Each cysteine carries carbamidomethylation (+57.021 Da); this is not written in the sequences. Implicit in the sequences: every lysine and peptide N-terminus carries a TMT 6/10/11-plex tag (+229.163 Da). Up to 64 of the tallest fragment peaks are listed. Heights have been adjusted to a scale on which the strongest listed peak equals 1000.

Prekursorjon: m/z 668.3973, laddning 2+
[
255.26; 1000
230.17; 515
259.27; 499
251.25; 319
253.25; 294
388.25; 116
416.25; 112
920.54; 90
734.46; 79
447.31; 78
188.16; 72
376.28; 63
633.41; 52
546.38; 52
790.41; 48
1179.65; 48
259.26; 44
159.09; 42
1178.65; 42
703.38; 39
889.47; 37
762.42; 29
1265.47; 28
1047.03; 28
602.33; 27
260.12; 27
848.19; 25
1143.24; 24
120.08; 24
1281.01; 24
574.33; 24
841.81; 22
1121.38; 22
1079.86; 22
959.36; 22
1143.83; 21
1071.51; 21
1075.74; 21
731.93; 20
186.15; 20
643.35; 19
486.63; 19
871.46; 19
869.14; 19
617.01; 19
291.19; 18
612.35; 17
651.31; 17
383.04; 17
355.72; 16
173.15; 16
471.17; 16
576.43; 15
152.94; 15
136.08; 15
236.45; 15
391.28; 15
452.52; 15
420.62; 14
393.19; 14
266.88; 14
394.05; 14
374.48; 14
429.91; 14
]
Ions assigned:
m/z 159.09: imm. W
m/z 230.17: cleaved tag
m/z 376.28: y1
m/z 388.25: a1
m/z 416.25: b1
m/z 447.31: y2
m/z 546.38: y3
m/z 574.33: a2
m/z 602.33: b2
m/z 633.41: y4
m/z 703.38: b3
m/z 734.46: y5
m/z 762.42: a4
m/z 790.41: b4
m/z 871.46: b5-H2O
m/z 889.47: b5
m/z 920.54: y6
Proposed peptide: WWTSVAK, 0.99
Formula: C59[13C]8H100N12[15N]2O14; Theoretical neutral mass: 1334.7753 Da; Explained intensity: 32%; Protein match: Glycoside hydrolase family 5 domain-containing protein (MGAL_10B049370, A0A8B6EGW6); Position in protein: 161-167

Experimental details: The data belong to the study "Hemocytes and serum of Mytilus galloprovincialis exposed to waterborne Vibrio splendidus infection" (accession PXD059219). The analysed material came from Mytilus galloprovincialis. Conditions of this sample: run type: fraction series; material: hemocytes; tmt mix: 5 control and 5 Vibrio splendidus infected pools; fraction: high pH fraction 8. Digestion of the proteins employed trypsin. For these measurements the instrument was LTQ Orbitrap Elite.